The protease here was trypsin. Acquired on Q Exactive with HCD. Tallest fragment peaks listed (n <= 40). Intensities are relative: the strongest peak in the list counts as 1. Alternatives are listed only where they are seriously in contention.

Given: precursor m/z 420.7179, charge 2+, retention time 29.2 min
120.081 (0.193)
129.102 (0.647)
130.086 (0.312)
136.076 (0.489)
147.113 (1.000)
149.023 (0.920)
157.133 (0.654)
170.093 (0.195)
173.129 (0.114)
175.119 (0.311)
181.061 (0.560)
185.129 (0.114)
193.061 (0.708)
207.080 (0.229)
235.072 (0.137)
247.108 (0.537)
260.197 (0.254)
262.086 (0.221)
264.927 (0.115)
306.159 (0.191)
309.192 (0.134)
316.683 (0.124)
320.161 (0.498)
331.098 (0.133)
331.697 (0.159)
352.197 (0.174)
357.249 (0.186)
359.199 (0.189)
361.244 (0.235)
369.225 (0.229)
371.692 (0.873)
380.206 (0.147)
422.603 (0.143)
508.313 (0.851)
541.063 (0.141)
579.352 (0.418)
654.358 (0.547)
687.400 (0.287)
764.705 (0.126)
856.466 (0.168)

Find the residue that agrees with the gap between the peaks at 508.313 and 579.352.
Gap of 71.039 observed, consistent with residue mass 71.037 for alanine (A).

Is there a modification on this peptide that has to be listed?
Yes, it has oxidation on M2.

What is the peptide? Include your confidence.
NM[Oxidation]AFTLK, very strong

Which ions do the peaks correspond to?
y1 147.113, y4 508.313, y1-18 129.102, AFT internal 320.161, y5 579.352, y1-17 130.086, y2 260.197, y3 361.244, b2 262.086, immonium F 120.081

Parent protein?
Phenol degradation protein meta (THSYN_32665, A0A2K8UJD6), residues 288 to 294.

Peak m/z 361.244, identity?
m/z 361.244 is identified as y3, representing the last 3 residues (TLK), charge 1+.

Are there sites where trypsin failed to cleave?
None were missed.

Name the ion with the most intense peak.
m/z 147.113 is assigned as y1, that is, the last residue (K), charge 1+.